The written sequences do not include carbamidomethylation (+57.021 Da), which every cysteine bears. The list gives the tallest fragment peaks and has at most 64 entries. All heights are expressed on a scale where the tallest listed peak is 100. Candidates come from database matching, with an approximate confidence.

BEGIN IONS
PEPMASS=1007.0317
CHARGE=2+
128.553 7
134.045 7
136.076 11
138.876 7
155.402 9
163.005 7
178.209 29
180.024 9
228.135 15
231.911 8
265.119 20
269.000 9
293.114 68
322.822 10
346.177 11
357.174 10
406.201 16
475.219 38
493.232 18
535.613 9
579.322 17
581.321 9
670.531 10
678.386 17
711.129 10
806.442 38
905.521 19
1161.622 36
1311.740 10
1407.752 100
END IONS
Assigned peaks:
| m/z | ion |
|---|---|
| 134.045 | y1 |
| 1407.752 | y13 |
| 293.114 | b2 |
| 406.201 | b3 |
| 493.232 | b4 |
| 357.174 | y3-H2O |
| 475.219 | b4-H2O |
| 265.119 | a2 |
| 228.135 | int VQ |
| 136.076 | immonium Y |
Peptide: YEISLPPPTSVVQVQQLD (prob. 0.90)
Modified residues: none; Molecular formula: C91H145N21O30; Calculated monoisotopic mass: 2012.0466 Da; Precursor mass error: +1.1 ppm; Backbone bonds with an ion: 5 of 17; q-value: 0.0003; Precursor neutral mass: 2012.049 Da; Order taken from the database: Y1-E2, P6-L17

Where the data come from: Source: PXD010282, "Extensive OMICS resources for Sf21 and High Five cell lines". Species listed for the study: Spodoptera frugiperda and Trichoplusia ni. Recorded for this sample: strain: High Five; material: cells; extract: tryptic peptides, high pH reversed-phase prefractionated; method: MaxQuant Andromeda peak list, HCD FTMS. The protein sample was treated with trypsin for digestion. Peaks come from MaxQuant's processed lists, in which most multiply charged fragments are given as 1+.